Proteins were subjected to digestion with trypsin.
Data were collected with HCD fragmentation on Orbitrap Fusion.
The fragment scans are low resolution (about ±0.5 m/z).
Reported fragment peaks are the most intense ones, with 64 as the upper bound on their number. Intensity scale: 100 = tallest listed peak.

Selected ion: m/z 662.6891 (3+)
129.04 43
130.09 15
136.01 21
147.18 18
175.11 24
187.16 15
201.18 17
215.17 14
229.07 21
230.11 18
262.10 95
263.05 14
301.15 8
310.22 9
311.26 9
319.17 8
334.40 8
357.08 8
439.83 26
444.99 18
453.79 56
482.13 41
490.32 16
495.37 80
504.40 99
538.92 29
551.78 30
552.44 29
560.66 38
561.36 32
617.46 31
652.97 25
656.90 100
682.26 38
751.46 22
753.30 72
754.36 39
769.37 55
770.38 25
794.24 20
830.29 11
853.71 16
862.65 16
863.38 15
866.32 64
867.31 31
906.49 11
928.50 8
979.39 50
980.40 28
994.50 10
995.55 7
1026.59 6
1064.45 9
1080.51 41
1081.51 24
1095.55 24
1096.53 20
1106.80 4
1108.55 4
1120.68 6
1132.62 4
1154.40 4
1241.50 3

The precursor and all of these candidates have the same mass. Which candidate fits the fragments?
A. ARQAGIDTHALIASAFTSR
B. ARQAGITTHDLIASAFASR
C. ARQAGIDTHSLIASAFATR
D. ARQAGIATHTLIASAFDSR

D: ARQAGIATHTLIASAFDSR. Matching b and y ions: 7 for A, 8 for B, 4 for C and 19 for D.

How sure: 99%
Fragment ions:
- 175.11: y(1)
- 262.10: y(2)
- 453.79: b(9)++
- 490.32: y(9)++
- 495.37: b(10)-H2O++
- 504.40: b(10)++
- 551.78: b(11)-H2O++
- 560.66: b(11)++
- 617.46: b(12)++
- 652.97: b(13)++
- 656.90: precursor-H2O+++
- 682.26: y(6)
- 751.46: b(8)-H2O
- 753.30: y(7)
- 754.36: y(7) 13C
- 769.37: b(8)
- 770.38: b(8) 13C
- 863.38: b(17)++
- 866.32: y(8)
- 867.31: y(8) 13C
- 906.49: b(9)
- 979.39: y(9)
- 980.40: y(9) 13C
- 1080.51: y(10)
- 1081.51: y(10) 13C
- 1120.68: b(11)